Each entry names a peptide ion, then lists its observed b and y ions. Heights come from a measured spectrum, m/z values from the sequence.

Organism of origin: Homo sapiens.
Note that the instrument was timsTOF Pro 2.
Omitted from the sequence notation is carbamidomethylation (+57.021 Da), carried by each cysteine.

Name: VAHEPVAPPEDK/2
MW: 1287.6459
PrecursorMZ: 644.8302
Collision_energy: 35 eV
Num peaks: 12
437.214 70 b4+
488.235 56 y4+
534.267 42 b5+
585.288 73 y5+
633.336 48 b6+
656.325 30 y6+
704.373 100 b7+
755.393 40 y7+
801.425 35 b8+
852.446 70 y8+
981.489 13 y9+
1118.548 45 y10+

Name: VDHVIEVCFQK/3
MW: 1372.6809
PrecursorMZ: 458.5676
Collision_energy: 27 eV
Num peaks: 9
275.171 69 y2+
352.162 64 b3+
451.230 51 b4+
462.236 5 y7++
564.314 100 b5+
582.270 44 y4+
693.357 16 b6+
810.381 27 y6+
952.456 56 b8+

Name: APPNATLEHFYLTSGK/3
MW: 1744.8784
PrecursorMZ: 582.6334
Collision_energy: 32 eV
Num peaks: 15
291.166 29 y3+
380.193 41 b4+
392.214 29 y4+
408.219 41 y7++
476.748 100 y8++
505.298 34 y5+
668.361 47 y6+
683.854 56 y12++
740.875 86 y13++
789.402 67 y14++
815.430 62 y7+
952.489 18 y8+
1081.531 53 y9+
1194.615 45 y10+
1295.663 20 y11+

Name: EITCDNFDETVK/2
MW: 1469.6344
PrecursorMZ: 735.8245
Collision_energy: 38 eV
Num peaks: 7
347.229 68 y3+
591.298 97 y5+
738.367 86 y6+
852.410 91 y7+
967.437 100 y8+
1127.467 75 y9+
1228.515 70 y10+

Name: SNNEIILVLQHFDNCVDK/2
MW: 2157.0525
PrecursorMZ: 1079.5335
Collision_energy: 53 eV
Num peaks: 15
361.208 49 y3+
445.168 95 b4+
521.239 45 y4+
558.252 61 b5+
671.336 72 b6+
750.309 29 y6+
784.420 55 b7+
883.488 70 b8+
897.377 36 y7+
996.572 28 b9+
1034.436 20 y8+
1162.495 37 y9+
1261.690 53 b11+
1275.579 100 y10+
1374.647 53 y11+

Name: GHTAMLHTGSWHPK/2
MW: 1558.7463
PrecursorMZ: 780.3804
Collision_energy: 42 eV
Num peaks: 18
195.088 24 b2+
244.166 49 y2+
296.135 38 b3+
367.172 65 b4+
381.224 37 y3+
498.213 36 b5+
611.297 100 b6+
654.336 37 y5+
711.357 37 y6+
748.356 44 b7+
812.405 68 y7+
949.464 58 y8+
993.457 31 b10+
1062.548 25 y9+
1179.536 13 b11+
1264.625 16 y11+
1316.595 24 b12+
1365.673 32 y12+

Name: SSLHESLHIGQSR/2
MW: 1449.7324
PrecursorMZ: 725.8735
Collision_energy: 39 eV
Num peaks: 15
262.151 56 y2+
390.210 52 y3+
425.214 51 b4+
447.231 95 y4+
554.257 91 b5+
560.315 74 y5+
641.289 78 b6+
697.374 85 y6+
754.373 66 b7+
810.458 45 y7+
891.432 31 b8+
897.490 62 y8+
1004.516 100 b9+
1026.533 74 y9+
1163.592 63 y10+

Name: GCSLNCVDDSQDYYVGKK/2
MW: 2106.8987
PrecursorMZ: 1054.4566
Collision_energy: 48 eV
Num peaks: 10
332.229 100 y3+
594.361 53 y5+
757.424 71 y6+
791.317 52 b7+
872.451 67 y7+
1021.371 41 b9+
1087.542 53 y9+
1108.403 38 b10+
1202.569 51 y10+
1317.596 30 y11+

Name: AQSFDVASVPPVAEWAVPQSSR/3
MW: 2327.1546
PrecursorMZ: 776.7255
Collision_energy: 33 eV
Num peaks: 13
574.294 79 y5+
648.299 32 b6+
663.844 73 y12++
673.363 40 y6+
712.370 59 y13++
744.400 58 y7+
806.368 36 b8+
905.436 53 b9+
930.479 36 y8+
1059.522 27 y9+
1130.559 16 y10+
1398.690 100 b14+
1423.733 24 y13+

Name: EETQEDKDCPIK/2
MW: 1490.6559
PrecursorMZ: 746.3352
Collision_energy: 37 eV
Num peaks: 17
259.092 51 b2+
357.250 19 y3+
360.140 100 b3+
488.199 51 b4+
517.280 37 y4+
617.241 30 b5+
632.307 46 y5+
732.268 38 b6+
760.402 93 y6+
860.363 8 b7+
875.429 49 y7+
975.390 34 b8+
1004.472 18 y8+
1132.530 27 y9+
1135.421 18 b9+
1233.578 32 y10+
1345.558 22 b11+

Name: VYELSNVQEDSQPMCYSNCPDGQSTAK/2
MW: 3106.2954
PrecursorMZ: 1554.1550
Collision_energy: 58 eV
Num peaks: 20
392.182 100 b3+
406.230 41 y4+
505.266 48 b4+
591.310 56 y6+
592.298 72 b5+
706.337 51 y7+
706.341 26 b6+
803.389 74 y8+
805.409 74 b7+
933.468 56 b8+
963.420 73 y9+
1062.510 46 b9+
1077.463 27 y10+
1164.495 15 y11+
1177.537 60 b10+
1264.569 36 b11+
1327.558 46 y12+
1392.628 44 b12+
1487.589 53 y13+
1620.721 46 b14+

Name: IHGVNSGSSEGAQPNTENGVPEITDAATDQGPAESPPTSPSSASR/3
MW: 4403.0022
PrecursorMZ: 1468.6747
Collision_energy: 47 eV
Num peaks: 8
407.240 100 b4+
889.437 79 y9+
986.490 35 y10+
1096.502 38 b12+
1224.560 35 b13+
1235.072 44 y25++
1370.655 49 y14+
1590.732 7 y32++

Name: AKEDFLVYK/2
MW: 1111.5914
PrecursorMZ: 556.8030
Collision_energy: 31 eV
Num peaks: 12
310.176 97 y2+
409.245 87 y3+
444.209 79 b4+
522.329 91 y4+
591.277 56 b5+
669.397 42 y5+
704.361 37 b6+
784.424 92 y6+
803.430 67 b7+
913.467 100 y7+
966.493 69 b8+
1041.562 39 y8+